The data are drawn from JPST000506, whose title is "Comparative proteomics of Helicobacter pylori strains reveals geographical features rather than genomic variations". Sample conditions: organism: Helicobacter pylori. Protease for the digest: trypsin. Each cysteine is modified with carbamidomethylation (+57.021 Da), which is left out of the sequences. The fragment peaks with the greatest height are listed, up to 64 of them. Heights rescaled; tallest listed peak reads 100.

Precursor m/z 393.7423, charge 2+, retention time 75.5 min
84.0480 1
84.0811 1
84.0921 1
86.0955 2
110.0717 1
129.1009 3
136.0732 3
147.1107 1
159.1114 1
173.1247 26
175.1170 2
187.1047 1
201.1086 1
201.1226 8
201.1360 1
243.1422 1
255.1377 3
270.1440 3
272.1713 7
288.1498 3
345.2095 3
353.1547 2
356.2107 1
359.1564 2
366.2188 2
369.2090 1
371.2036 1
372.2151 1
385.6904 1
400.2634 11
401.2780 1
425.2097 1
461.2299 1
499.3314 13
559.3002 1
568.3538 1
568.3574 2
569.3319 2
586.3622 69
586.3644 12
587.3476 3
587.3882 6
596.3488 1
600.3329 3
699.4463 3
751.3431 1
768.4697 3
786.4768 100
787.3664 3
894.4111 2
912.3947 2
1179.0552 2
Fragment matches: y1 +R = 175.12, y2 +P = 272.17, y3 +K = 400.26, y4 +V = 499.33, y5 +S = 586.36, y6 +L = 699.45, b2 +SL = 201.12, b3 +S = 288.15, y5-H2O = 568.36, y5-NH3 = 569.33, b3-H2O = 270.14, b4-H2O = 369.21, a2 = 173.12, p = 786.48, immonium K-NH3 = 84.08, immonium L/I = 86.10
What it could be:
#1 SLSVKPR (confidence 0.99)
PTMs: none; Formula: C34H63N11O10; Theoretical neutral mass: 785.4759 Da; Precursor neutral mass: 785.470 Da